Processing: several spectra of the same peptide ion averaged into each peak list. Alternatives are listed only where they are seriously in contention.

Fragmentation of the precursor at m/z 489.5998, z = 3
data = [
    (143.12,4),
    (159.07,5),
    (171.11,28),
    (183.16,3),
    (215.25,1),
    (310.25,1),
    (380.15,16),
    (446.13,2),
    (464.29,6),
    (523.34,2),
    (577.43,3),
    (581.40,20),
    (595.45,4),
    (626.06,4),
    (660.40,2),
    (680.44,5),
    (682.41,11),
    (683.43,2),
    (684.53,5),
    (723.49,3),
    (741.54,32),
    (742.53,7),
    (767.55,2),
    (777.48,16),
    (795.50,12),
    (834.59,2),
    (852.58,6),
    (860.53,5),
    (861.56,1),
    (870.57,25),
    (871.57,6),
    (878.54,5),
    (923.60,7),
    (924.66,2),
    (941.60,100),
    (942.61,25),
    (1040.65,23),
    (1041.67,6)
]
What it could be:
#1 TDIPVAEGSHVTIK (0.99)
Formula: C64H107N17O22; Calculated mass: 1465.7777 Da; Intensity explained: 63%; Bonds covered: 6 of 13
Matched peaks: y6 (684.53), y7 (741.54), y9 (941.60), y10 (1040.65), y11+++ (380.15), y12++ (626.06), y7-H2O (723.49), y9-H2O (923.60), b12-H2O++ (595.45), y8 or b9 (870.57), y7 13C (742.53), y9-H2O 13C (924.66), y9 13C (942.61), y10 13C (1041.67)

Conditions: This sample is of Zea mays origin. Tandem mass spectra were obtained by HCD. Expect fragment mass errors of up to 0.5 m/z.